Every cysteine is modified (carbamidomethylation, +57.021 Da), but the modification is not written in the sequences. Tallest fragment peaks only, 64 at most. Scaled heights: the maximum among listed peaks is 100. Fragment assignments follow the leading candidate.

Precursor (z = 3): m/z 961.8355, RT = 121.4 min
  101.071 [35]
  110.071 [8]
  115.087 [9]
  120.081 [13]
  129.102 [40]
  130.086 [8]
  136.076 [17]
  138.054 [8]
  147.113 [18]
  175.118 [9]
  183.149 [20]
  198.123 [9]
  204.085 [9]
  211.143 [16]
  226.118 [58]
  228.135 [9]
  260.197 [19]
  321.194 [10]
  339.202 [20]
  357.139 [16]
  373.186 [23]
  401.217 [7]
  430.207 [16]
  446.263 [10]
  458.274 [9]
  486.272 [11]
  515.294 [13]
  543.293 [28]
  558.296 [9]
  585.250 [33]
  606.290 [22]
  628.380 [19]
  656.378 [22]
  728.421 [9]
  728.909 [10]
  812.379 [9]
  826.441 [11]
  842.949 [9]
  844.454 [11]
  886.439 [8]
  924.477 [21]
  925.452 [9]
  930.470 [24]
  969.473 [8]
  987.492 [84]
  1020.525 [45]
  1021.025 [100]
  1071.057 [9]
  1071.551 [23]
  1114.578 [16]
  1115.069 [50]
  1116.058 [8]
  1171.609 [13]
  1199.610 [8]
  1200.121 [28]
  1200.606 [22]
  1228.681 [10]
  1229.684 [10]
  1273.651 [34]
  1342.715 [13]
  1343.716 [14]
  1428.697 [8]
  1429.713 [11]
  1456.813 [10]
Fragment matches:
- Imm-Q, 101.071
- Imm-F, 120.081
- y1-H2O, 129.102
- y1-NH3, 130.086
- y1, 147.113
- a2, 183.149
- internal-PQ-CO, 198.123
- b2, 211.143
- internal-PQ, 226.118
- internal-IN, 228.135
- y2, 260.197
- b3-H2O, 321.194
- b3, 339.202
- internal-PGSD, 357.139
- internal-PQF, 373.186
- internal-PQFG, 430.207
- y4, 446.263
- a4, 458.274
- b4, 486.272
- a5, 515.294
- b5, 543.293
- y10++, 558.296
- internal-PGSDLD, 585.250
- y5, 606.290
- a6, 628.380
- b6, 656.378
- b8-H2O, 826.441
- b8, 844.454
- b9-NH3, 924.477
- y8, 930.470
- y9-H2O, 969.473
- y9, 987.492
- y19++, 1020.525
- y19++ isotope, 1021.025
- y20++, 1071.057
- y20++ isotope, 1071.551
- y21++, 1114.578
- y23++, 1199.610
- b12, 1200.606
- y11, 1228.681
- y11 isotope, 1229.684
- y12, 1342.715
- y12 isotope, 1343.716
- b14, 1428.697
- b14 isotope, 1429.713
Matches: {"LPQFGISTPGSDLDINIKGPQVCGELK": "99%"}
Mods: only the fixed ones
Theoretical neutral mass: 2882.4848 Da
Precursor mass error: -0.0 ppm
Protein: AHNAK nucleoprotein (Ahnak, E9Q616)
Location: 5188-5214
Order not fixed by the main ion series: L1-P2, P9-D12, L13-D14, P20-V22, G24-E25

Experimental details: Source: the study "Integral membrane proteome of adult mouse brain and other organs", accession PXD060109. The biological material was derived from Mus musculus. Sample details: genotype: wild type; material: lung; extract: integral membrane fraction (carbonate-extracted); time: adult. The digest was prepared with trypsin.